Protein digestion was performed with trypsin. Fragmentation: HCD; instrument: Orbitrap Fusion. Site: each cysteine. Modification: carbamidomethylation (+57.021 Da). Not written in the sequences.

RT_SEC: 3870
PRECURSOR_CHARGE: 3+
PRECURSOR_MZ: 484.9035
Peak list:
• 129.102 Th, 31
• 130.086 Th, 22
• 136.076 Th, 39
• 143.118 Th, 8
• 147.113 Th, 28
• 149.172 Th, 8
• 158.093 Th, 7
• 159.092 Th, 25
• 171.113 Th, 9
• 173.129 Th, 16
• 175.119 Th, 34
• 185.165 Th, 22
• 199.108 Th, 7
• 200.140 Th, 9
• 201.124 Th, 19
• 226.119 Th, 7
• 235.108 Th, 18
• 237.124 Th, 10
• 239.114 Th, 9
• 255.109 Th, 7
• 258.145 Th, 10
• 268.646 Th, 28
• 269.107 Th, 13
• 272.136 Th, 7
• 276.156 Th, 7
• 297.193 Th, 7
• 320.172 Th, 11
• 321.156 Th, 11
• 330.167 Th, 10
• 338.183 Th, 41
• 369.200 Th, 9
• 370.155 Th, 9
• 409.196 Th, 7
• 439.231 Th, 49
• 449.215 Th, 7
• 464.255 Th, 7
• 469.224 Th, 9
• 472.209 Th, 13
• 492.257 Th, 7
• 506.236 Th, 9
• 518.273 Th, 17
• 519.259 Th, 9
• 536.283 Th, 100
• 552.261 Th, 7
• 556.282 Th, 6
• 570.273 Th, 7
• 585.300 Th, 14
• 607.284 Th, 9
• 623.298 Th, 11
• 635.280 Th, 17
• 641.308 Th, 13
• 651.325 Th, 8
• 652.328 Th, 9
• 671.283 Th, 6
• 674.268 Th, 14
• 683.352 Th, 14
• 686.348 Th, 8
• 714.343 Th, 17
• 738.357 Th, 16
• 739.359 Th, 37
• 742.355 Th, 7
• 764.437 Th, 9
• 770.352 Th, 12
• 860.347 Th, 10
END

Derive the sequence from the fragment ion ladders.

Precursor m/z 484.9035 at 3+ works out to 1451.689 Da neutral mass.

y ions: C-terminus first, starting mass water plus a proton (19.018):
y1 175.119: +156.101 = R
y3 439.231: +264.112 = a gap that may be T + Y (this step gives no order)
y4 536.283: +97.052 = P
y5 683.352: +147.069 = F
Last y -> MH+ (whole peptide): 769.34 = residues left unassigned

b series, read from the N-terminus, starting from a proton (1.007):
b2 201.124: +200.117 = a gap that may be L/I + S, or T + V (this step gives no order)
b3 338.183: +137.059 = H
b4 469.224: +131.041 = M
b5 570.273: +101.049 = T
b6 641.308: +71.035 = A
b7 770.352: +129.044 = E

These singly charged ions give only part of the sequence: [200.117]HMTAEFP[264.112]R.

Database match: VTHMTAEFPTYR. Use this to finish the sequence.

The gap of 200.117 is VT, calculated 200.116.
The gap of 264.112 is TY, calculated 264.111.
Total: 1451.687 Da calculated, 1451.689 Da from the precursor.

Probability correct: 99%
Peak identities: Imm-Y at 136.076, y1-NH3 at 158.093, int PT-CO at 171.113, a2 at 173.129, y1 at 175.119, int PT at 199.108, b2 at 201.124, int TH at 239.114, y4²⁺ at 268.646, int HM at 269.107, b3-H2O at 320.172, b6²⁺ at 321.156, b3 at 338.183, int THM at 370.155, y3 at 439.231, b4 at 469.224, y4-H2O at 518.273, y4-NH3 at 519.259, y4 at 536.283, b5-H2O at 552.261, b5 at 570.273, b6-H2O at 623.298, b6 at 641.308, y5 at 683.352, a7 at 742.355, b7 at 770.352